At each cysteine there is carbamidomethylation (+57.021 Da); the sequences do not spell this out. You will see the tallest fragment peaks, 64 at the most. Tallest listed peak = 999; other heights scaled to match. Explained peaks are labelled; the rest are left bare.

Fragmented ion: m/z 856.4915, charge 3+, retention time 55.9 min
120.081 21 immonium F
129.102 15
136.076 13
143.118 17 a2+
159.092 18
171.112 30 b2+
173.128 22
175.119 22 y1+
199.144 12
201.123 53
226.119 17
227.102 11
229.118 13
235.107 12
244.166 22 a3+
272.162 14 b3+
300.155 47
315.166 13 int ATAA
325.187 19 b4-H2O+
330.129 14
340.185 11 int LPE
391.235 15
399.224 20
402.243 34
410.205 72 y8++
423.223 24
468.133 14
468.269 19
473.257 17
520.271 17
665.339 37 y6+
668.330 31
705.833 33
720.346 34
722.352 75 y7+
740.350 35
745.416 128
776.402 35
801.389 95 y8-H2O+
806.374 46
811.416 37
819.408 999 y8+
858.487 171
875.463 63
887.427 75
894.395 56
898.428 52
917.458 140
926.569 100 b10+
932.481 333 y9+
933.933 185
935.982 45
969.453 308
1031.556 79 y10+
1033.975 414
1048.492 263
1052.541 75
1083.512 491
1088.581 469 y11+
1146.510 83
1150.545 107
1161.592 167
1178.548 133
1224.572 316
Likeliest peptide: VATAATKLGLPELTLGVLPGFGGTQR
Conf.: good
PTMs: none | Monoisotopic mass: 2566.4483 Da | Error: +1.7 ppm | Matched intensity: 38% | Bond coverage: 10 of 25 | Source protein: 3-hydroxyacyl-CoA dehydrogenase (PPAR00522_LOCUS4198, A0A7S0UTE4) | Location: 121-146 | Observed mass: 2566.453 Da | Order not fixed by the main ion series: V1-A2, A4-L10, P11-L15, F21-Q25

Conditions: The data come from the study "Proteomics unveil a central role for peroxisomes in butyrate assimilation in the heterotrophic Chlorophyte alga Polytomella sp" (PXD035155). Species of origin: Polytomella sp. SAG 198.80. Cleavage enzyme: trypsin. Source instrument: Q Exactive HF.